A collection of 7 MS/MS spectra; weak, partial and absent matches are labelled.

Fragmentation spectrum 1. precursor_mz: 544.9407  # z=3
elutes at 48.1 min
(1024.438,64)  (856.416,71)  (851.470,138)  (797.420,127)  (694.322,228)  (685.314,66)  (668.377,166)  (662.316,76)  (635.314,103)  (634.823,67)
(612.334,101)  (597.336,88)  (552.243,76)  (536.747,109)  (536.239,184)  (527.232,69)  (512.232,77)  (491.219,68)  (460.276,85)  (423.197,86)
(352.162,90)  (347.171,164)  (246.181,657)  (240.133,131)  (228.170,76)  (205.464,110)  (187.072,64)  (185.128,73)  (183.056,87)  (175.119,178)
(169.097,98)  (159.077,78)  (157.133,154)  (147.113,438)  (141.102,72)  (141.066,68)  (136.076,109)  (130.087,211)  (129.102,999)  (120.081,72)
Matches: {"KW[Dioxidation]QTM[Oxidation]IEAHVDVK": 0.90}
Elemental formula: C71H113N19O23S | Source protein: Small ribosomal subunit protein eS1 (RPS3A, P61247) | Location: 116-128
Fragment matches:
129.102  y1-H2O
130.087  y1-NH3
147.113  y1
228.170  y2-H2O
246.181  y2
347.171  b2
352.162  internal HVD
423.197  internal AHVD
460.276  y4
491.219  internal TM[Oxidation]IE
597.336  y5
634.823  y11-H2O^2
635.314  y11-NH3^2
668.377  y6
685.314  b11-H2O^2
694.322  b11^2
797.420  y7

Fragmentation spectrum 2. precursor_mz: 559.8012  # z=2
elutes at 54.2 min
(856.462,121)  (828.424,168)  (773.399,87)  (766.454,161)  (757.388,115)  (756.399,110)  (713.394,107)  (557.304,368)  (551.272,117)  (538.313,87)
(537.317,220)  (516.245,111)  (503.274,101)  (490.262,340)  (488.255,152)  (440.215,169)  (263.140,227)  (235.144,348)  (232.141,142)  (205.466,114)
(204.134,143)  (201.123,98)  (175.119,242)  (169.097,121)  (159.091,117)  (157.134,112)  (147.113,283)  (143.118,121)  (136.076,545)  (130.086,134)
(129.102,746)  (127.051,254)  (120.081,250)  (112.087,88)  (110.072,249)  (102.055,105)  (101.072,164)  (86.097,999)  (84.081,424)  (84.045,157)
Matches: {"VYVGN[Ammonia-loss]LGTGAGK": 0.70}
Fragment matches:
84.081  K-NH3 immonium
86.097  L/I immonium
129.102  y1-H2O
130.086  y1-NH3
136.076  Y immonium
147.113  y1
204.134  y2
235.144  a2
263.140  b2
490.262  y6
516.245  b5
757.388  y9

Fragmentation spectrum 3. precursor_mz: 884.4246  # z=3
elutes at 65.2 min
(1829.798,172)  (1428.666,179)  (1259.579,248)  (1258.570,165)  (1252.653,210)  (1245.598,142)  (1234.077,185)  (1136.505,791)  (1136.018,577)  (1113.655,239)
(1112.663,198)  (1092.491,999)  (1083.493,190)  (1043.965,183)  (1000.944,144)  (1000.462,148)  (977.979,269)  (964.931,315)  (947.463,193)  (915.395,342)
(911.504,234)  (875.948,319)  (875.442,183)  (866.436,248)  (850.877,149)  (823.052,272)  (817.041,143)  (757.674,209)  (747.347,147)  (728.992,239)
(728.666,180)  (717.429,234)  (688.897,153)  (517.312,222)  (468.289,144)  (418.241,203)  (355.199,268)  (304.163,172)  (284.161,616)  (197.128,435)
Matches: {"AIPVSPSAVEEDEDE[Carbamidomethyl]DGHTVVATAR": 0.15, "AIPVSPSAVEEDE[Carbamidomethyl]DEDGHTVVATAR": 0.15, "AIPVSPSAVEE[Carbamidomethyl]DEDEDGHTVVATAR": 0.15, "AIPVSPSAVEEDEDEDGH[Carbamidomethyl]TVVATAR": 0.10}
The doubt is over which residue is modified.
Fragment matches for the leading candidate:
197.128  internal PV
284.161  internal PVS
355.199  internal PSAV
418.241  y4
468.289  b5
517.312  y5
717.429  y7
823.052  y23^3
850.877  y15^2
911.504  y9
915.395  y16^2
964.931  y17^2
1000.462  y18^2
1043.965  y19^2
1083.493  y20-H2O^2
1092.491  y20^2
1136.018  y21^2
1234.077  y23^2
1829.798  y16

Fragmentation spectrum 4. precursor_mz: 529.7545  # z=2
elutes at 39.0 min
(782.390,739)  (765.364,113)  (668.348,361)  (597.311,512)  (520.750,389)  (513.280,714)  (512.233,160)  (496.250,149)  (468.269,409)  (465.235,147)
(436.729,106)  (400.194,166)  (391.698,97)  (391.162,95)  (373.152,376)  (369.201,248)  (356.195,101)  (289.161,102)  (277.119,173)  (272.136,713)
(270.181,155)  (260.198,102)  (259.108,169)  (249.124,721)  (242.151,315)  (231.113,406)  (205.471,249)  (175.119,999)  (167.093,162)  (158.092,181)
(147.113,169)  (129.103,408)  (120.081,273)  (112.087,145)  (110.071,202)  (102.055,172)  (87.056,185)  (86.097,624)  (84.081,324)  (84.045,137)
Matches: {"EFNAEVH[Carbamidomethyl]R": 0.90}
Elemental formula: C45H67N15O15 | Source protein: Large ribosomal subunit protein uL18 (RPL5, P46777) | Location: 189-196
Fragment matches:
84.045  E-H2O immonium
87.056  N immonium
102.055  a1
110.071  H immonium
112.087  R-NH3 immonium
120.081  F immonium
158.092  y1-NH3
175.119  y1
249.124  a2
259.108  b2-H2O
277.119  b2
369.201  y2
373.152  b3-H2O
391.162  b3
391.698  y6^2
465.235  y7^2
468.269  y3
520.750  p-H2O^2
597.311  y4
668.348  y5
765.364  y6-NH3
782.390  y6

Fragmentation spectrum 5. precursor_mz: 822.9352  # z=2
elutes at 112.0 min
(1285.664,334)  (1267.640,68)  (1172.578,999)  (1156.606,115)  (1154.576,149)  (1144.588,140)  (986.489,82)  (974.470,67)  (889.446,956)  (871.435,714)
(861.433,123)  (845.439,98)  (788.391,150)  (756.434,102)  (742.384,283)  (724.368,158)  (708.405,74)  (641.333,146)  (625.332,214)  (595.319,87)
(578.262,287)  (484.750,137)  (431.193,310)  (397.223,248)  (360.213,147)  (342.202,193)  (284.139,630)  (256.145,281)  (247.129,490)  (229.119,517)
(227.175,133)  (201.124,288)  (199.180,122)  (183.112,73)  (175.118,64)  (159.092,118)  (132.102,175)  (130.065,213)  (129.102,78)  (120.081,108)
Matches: {"FPGFEPLTPWILDL": 0.98}
Elemental formula: C83H117N15O20 | Source protein: Interleukin enhancer-binding factor 2 (ILF2, Q12905) | Location: 234-247
Fragment matches:
120.081  F immonium
132.102  y1
159.092  W immonium
199.180  internal IL-CO
227.175  internal IL
229.119  y2-H2O
247.129  y2
284.139  b3-H2O
342.202  y3-H2O
360.213  y3
397.223  internal PWI
431.193  internal PGFE
578.262  b5
625.332  internal PWILD
641.333  internal PGFEPL
708.405  internal PLTPWI
756.434  y6
871.435  b8-H2O
889.446  b8
1144.588  a10
1154.576  b10-H2O
1172.578  b10
1285.664  b11

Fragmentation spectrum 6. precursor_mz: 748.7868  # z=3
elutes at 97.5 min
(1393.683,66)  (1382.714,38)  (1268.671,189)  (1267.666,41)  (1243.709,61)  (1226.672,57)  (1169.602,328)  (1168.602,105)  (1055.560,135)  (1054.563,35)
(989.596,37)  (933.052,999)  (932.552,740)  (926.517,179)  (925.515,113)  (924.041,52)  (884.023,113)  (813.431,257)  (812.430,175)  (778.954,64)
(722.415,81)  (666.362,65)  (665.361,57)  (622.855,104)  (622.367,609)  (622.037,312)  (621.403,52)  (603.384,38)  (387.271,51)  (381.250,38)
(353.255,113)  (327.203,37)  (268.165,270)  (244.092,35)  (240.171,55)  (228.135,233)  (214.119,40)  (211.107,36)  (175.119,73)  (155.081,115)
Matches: {"GPLIPPLLSLPPPPWGR[Methyl]GPIR": 0.40}
Fragment matches:
155.081  b2
175.119  y1
240.171  a3
268.165  b3
353.255  a4
381.250  b4
722.415  y13^2
778.954  y14^2
884.023  y16^2
924.041  y17-NH3^2
932.552  y17^2
933.052  y17^2 13C
1226.672  y11-NH3
1243.709  y11

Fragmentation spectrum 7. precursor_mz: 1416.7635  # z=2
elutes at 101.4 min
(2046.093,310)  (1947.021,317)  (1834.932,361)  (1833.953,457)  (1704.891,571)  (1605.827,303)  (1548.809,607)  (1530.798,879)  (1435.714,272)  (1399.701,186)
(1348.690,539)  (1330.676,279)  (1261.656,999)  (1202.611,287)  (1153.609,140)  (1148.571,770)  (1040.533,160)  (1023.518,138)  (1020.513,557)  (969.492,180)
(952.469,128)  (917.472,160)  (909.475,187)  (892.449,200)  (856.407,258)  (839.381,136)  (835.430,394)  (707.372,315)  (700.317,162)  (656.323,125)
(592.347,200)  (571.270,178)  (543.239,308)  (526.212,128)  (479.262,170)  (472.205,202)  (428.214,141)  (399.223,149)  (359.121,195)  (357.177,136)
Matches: {"IVHELDQGQQLSSIGVELVDNELAIL": 0.99}
Elemental formula: C124H206N32O43 | Source protein: Transcription elongation factor SPT6 (SUPT6H, Q7KZ85) | Location: 867-892
Fragment matches:
357.177  internal LDQ
359.121  internal DNE
399.223  internal IGVE
428.214  internal NELA
472.205  internal DNEL
479.262  b4
592.347  b5
707.372  b6
835.430  b7
892.449  b8
917.472  b17^2
1020.513  b9
1148.571  b10
1202.611  b22^2
1261.656  b11
1330.676  b12-H2O
1348.690  b12
1435.714  b13
1530.798  b14-H2O
1548.809  b14
1605.827  b15
1704.891  b16
1833.953  b17
1947.021  b18
2046.093  b19

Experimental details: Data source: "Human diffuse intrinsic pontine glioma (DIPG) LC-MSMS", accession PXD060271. Taxonomy: Homo sapiens. The study examines how H3.3K27M oncohistones drive CREB5/ID1 expression to sustain stem-like states in diffuse intrinsic pontine glioma (DIPG) cells, and how CREB5 works with the chromatin remodeler BRG1. This dataset is an anti-Flag immunoprecipitation mass spectrometry experiment in DIPG cells, comparing a Flag-tagged bait with an empty vector control. Recorded for this sample: material: cells; extract: anti-Flag immunoprecipitation. Enzyme: trypsin. Spectra were acquired by HCD fragmentation; the instrument was Q Exactive HF.